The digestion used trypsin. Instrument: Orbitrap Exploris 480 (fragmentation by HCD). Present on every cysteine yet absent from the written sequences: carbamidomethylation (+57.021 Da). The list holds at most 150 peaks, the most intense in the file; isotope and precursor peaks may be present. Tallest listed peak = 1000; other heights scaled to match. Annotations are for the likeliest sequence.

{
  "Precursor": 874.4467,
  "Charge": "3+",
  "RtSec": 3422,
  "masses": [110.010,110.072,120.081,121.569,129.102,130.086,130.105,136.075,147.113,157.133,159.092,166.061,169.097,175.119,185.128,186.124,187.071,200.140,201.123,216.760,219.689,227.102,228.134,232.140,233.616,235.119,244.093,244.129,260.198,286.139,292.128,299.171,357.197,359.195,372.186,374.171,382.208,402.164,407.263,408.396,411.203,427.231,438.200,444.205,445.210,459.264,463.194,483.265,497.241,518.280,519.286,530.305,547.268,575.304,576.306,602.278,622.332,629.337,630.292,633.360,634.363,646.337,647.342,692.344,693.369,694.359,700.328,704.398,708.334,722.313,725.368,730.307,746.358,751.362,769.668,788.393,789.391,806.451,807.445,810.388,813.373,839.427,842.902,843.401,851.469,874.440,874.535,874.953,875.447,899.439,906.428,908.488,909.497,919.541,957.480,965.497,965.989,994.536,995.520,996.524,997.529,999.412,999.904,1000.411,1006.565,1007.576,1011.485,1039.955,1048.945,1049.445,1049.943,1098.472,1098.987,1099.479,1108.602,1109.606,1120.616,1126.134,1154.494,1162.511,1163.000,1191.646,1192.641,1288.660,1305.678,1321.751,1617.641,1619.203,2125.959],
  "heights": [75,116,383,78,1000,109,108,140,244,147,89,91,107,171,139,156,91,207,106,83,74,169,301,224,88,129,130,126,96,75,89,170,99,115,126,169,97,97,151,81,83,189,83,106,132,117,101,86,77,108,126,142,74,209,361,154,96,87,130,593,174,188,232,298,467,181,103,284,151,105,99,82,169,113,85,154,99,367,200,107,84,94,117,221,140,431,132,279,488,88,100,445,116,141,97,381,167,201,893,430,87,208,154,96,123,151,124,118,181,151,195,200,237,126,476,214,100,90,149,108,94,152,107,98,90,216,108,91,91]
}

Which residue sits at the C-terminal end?
Arginine (R).

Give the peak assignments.
| m/z | ion |
|---|---|
| 175.119 | y1 |
| 232.140 | y2 |
| 459.264 | y4 |
| 530.305 | y5 |
| 693.369 | y6 |
| 806.451 | y7 |
| 919.541 | y8 |
| 1006.565 | y9 |
| 1120.616 | y10 |
| 1191.646 | y11 |
| 1305.678 | y12 |
| 965.497 | y17++ |
| 244.129 | b2 |
| 692.344 | b6 |
| 602.278 | b10++ |
| 751.362 | b13++ |
| 1288.660 | y12-NH3 |
| 839.427 | y15-H2O++ |
| 227.102 | b2-NH3 |
| 842.902 | b15-H2O++ |
| 843.401 | b15-NH3++ |
| 899.439 | b16-H2O++ |
| 299.171 | int(LNA) |
| 110.072 | immonium H |
| 120.081 | immonium F |
| 136.075 | immonium Y |
| 1007.576 | y9 iso1 |
| 1192.641 | y11 iso1 |

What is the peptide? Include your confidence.
KN(+0.98)AMFVPHYNLNANSIIYALNGR (prob. 98%)

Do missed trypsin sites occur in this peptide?
1 left uncut: after K1.